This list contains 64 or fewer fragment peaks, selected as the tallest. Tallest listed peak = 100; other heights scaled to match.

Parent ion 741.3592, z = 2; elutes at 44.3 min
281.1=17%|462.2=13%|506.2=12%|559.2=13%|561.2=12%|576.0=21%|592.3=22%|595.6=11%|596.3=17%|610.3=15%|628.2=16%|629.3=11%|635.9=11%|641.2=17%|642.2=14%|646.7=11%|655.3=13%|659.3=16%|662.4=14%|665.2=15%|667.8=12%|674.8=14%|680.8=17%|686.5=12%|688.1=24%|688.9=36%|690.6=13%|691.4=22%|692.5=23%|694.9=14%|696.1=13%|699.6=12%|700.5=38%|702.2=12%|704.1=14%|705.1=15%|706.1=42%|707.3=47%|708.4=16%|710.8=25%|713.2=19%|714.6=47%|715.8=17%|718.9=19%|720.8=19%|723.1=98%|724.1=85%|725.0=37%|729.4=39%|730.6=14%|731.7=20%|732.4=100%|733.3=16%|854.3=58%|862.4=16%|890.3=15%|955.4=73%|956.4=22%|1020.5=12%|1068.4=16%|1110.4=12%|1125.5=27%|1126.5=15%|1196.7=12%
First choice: VGEAGLTFDSAESAK
Certainty: firm, 99%
Modifications: none
Elemental formula: C63H100N16O25
Error: -0.5 ppm
Bond coverage: 7 of 14
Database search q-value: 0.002
Peak labels:
592.3 → y6
610.3 → b7-18
707.3 → y7
708.4 → y7+i
732.4 → precursor-18^2
854.3 → y8
862.4 → a9
890.3 → b9
955.4 → y9
956.4 → y9+i
1020.5 → a11
1068.4 → y10
1125.5 → y11
1126.5 → y11+i
1196.7 → y12

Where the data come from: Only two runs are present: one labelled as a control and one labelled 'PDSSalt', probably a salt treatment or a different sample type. Proteins were subjected to digestion with trypsin. Fragment ions were generated by CID. Expect fragment mass errors of up to 0.5 m/z.